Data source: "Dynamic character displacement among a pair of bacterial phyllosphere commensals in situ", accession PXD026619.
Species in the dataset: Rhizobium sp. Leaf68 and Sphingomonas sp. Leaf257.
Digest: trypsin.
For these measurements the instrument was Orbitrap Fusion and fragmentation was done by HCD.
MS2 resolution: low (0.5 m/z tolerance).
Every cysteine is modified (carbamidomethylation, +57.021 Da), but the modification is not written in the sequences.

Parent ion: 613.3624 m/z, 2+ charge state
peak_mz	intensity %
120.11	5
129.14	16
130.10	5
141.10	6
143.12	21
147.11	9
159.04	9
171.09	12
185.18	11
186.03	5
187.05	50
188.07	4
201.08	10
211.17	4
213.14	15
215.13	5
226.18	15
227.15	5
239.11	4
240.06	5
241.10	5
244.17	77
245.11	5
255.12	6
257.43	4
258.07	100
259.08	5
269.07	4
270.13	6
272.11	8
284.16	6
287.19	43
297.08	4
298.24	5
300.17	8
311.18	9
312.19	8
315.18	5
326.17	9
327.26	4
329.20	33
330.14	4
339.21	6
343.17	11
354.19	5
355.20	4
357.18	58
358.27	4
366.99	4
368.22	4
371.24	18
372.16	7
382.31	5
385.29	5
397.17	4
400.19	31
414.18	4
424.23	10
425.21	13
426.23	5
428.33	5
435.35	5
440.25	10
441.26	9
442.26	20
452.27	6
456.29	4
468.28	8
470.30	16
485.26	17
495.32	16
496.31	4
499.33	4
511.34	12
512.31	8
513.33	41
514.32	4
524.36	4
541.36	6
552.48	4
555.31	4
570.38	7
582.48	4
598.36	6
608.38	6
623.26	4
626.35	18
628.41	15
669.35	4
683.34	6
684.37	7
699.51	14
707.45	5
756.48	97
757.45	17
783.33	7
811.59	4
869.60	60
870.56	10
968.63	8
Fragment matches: 258.07 = b3, 756.48 = y8, 244.17 = y2, 869.60 = y9, 357.18 = b4 or y3, 187.05 = b2, 329.20 = a4, 442.26 = a5, 757.45 = y8 13C, 129.14 = y1-H2O, 470.30 = b5 or y4, 226.18 = y2-H2O, 628.41 = y6, 699.51 = y7, 870.56 = y9 13C, 159.04 = a2, 147.11 = y1, 968.63 = y10, 570.38 = a7, 541.36 = y5, 598.36 = b7, 240.06 = b3-H2O, 499.33 = a6, 524.36 = y5-NH3
Putative peptide: GEAVIGASAIIPK
Conf.: tentative, 50%
Alternative assignments: GEAVLGASAIIPK [tentative, 50%]
The sequence fits with Ile and with Leu.